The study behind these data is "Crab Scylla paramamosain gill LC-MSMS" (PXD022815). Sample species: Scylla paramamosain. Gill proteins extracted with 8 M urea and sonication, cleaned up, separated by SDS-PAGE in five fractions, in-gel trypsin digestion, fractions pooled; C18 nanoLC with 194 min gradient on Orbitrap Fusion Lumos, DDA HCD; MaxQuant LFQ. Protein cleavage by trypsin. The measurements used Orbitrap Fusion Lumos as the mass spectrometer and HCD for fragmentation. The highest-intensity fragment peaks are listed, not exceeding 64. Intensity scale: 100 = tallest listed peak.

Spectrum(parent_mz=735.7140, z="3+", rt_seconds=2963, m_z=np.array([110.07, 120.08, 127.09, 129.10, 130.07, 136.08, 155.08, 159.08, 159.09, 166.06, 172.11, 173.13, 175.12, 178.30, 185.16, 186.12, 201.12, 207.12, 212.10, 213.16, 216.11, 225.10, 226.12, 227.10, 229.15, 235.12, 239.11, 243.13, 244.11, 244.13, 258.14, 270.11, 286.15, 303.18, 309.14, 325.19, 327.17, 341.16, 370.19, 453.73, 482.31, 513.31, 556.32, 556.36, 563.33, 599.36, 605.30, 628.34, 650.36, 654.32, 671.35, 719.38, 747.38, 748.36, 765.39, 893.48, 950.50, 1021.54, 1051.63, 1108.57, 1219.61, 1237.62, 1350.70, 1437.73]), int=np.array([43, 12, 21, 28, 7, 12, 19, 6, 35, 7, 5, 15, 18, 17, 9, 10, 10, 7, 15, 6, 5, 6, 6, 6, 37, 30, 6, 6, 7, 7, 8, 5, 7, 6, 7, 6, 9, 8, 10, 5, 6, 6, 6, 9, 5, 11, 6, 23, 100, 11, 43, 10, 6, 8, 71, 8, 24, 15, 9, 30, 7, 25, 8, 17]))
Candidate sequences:
* LGPGWTGVSIESAGKN(deam)SFIQR | secure, 99%
Mods: deamidation on N16 | Elemental formula: C98H153N27O31 | Calculated mass: 2204.1226 Da | Mass error: -1.1 ppm | Intensity explained: 57% | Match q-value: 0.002 | Species: Scylla paramamosain | Neutral mass: 2204.120 Da | Residues whose order the peaks leave open: L1-G4, W5-V8, F18-I19
Matched peaks:
175.12,y1
303.18,y2
563.33,y4
650.36,y5
765.39,y6
893.48,y7
950.50,y8
1021.54,y9
1108.57,y10
1237.62,y11
1350.70,y12
1437.73,y13
325.19,b4
286.15,y2-NH3
747.38,y6-H2O
748.36,y6-NH3
1219.61,y11-H2O
127.09,internal GP-CO
155.08,internal GP
159.08,internal TG
173.13,internal SI-CO
186.12,internal GK
201.12,internal SI
212.10,internal GPG
216.11,internal GW-CO
243.13,internal IE
244.11,internal GW
244.13,internal KN(deam)
258.14,internal TGV
341.16,internal PGW
120.08,imm F
159.09,imm W